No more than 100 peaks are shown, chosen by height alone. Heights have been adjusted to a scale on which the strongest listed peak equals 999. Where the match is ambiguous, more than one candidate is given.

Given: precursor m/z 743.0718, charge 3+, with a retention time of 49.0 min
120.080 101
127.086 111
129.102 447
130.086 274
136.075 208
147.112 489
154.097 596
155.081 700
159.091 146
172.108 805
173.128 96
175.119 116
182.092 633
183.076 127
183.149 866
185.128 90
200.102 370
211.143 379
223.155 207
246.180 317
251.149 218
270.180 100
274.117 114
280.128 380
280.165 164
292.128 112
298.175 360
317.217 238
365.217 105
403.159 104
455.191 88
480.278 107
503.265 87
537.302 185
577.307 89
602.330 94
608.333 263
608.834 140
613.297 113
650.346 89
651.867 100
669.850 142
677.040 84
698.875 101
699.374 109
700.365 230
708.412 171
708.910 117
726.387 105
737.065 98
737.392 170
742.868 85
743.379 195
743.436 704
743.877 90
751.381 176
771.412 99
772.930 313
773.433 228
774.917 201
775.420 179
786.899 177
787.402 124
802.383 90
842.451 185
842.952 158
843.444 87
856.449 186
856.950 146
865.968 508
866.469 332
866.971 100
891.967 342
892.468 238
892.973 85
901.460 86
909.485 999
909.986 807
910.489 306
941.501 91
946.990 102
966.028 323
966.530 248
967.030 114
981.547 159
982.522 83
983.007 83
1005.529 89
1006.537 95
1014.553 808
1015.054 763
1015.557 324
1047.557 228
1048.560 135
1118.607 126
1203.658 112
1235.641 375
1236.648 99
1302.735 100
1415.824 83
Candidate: QAPLSWELVRPHIYGYAVK
Confidence in the match: 99%
Other contenders: -
Chemical formula: C106H159N27O26; Theoretical neutral mass: 2226.1950 Da; Protein: Thiol S-methyltransferase TMT1A (TMT1A, Q9H8H3); Position in protein: 226-244; Order not fixed by the main ion series: Q1-A2, P11-I13
Identified fragments: 129.102 is y1-H2O+, 130.086 is y1-NH3+, 136.075 is immonium Y, 147.112 is y1+, 159.091 is immonium W, 172.108 is a2+, 182.092 is b2-H2O+, 183.076 is b2-NH3+, 183.149 is int PL-CO, 200.102 is b2+, 211.143 is int PL, 223.155 is int HI-CO, 246.180 is y2+, 251.149 is int HI, 274.117 is int SW, 280.128 is b3-NH3+, 280.165 is int PLS-H2O, 292.128 is int GYA, 298.175 is int PLS, 317.217 is y3+, 403.159 is int SWE, 455.191 is int YGYA, 480.278 is y4+, 537.302 is y5+, 602.330 is y10++, 613.297 is int PLSWE, 651.867 is y11++, 698.875 is b12-H2O++, 699.374 is b12-NH3++, 700.365 is y6+, 708.412 is y12++, 708.910 is y12++ 13C, 737.065 is precursor-H2O+++, 737.392 is precursor-NH3+++, 772.930 is y13++, 773.433 is y13++ 13C, 865.968 is y14++, 866.469 is y14++ 13C, 866.971 is y14++ 13C2, 909.485 is y15++, 909.986 is y15++ 13C, 910.489 is y15++ 13C2, 946.990 is b16-H2O++, 966.028 is y16++, 966.530 is y16++ 13C, 967.030 is y16++ 13C2, 983.007 is b17-NH3++, 1006.537 is b9-H2O+, 1014.553 is y17++, 1015.054 is y17++ 13C, 1015.557 is y17++ 13C2, 1047.557 is y9+, 1048.560 is y9+ 13C, 1203.658 is y10+, 1302.735 is y11+

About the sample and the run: Biological source: Homo sapiens. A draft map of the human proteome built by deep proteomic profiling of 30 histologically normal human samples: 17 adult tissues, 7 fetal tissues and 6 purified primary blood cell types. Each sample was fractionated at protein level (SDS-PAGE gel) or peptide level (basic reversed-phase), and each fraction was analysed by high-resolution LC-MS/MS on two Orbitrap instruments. Sample conditions: clinical group: histologically normal; time: fetal; material: liver; extract: basic reversed-phase peptide fractionation; method: basic reversed-phase fractionation, LTQ Orbitrap Elite; fraction: 02. Ions fragmented via HCD.